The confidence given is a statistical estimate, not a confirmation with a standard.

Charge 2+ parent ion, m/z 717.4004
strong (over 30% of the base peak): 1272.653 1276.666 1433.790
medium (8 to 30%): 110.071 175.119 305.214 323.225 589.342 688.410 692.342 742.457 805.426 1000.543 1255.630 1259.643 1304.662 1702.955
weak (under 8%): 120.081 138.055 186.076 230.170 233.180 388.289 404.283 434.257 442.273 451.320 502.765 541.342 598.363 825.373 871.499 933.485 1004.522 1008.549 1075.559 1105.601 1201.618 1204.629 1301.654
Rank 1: (+304.21)-EEELQAALAR, fairly confident
Elemental formula: C55[13C]7H105N15[15N]2O21; Mass error: +1.1 ppm; Intensity explained: 33%; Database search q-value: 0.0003; Precursor neutral mass: 1432.786 Da
Marked peaks: 1433.790 is parent, 175.119 is y1, 305.214 is tag ion, 692.342 is b3, 1000.543 is y9, 805.426 is b4, 742.457 is y7, 871.499 is y8, 1075.559 is b7, 1004.522 is b6, 933.485 is b5, 434.257 is b1

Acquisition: Derived from Rattus norvegicus. Recorded for this sample: material: hippocampus; time: aged (70 weeks old at start); tmt mix: ethanol gavage and water gavage rats; fraction: 13. The protease used was trypsin. Source instrument: Q Exactive HF.